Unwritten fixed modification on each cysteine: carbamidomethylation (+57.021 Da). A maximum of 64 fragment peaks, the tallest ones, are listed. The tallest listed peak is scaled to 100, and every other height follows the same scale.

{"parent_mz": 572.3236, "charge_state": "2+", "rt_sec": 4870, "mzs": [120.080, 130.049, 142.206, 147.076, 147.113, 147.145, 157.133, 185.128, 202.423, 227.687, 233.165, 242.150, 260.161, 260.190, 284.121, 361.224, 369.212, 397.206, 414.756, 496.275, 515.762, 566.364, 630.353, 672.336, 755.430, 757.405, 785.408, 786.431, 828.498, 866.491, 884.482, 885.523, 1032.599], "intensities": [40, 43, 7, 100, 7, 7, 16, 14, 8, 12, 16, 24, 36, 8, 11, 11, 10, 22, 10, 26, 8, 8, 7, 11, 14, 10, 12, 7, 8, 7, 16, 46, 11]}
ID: ALGFPEGLVIQ 0.99
PTMs: none | Theoretical neutral mass: 1142.6336 Da | Backbone bonds with an ion: 6 of 10 | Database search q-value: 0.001 | Source protein: UV excision repair protein RAD23 homolog B (RAD23B, P54727) | Termini: one end was not made by the enzyme | Order not fixed by the main ion series: A1-L2, P5-G7, L8-V9
Annotation:
Imm-F 120.080
y1-NH3 130.049
y1 147.076
a2 157.133
b2 185.128
b3 242.150
y2 260.161
int PEG 284.121
int PEGL 397.206
int PEGLV 496.275
b7 672.336
y7 755.430
b9 884.482

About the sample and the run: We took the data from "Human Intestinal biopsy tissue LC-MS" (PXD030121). Sample species: Homo sapiens. Sample conditions: material: colon biopsy tissue; clinical group: severe ulcerative colitis; treatment: none (no infliximab history). The enzyme used for digestion was trypsin. Acquisition details: instrument Orbitrap Exploris 480, fragmentation HCD.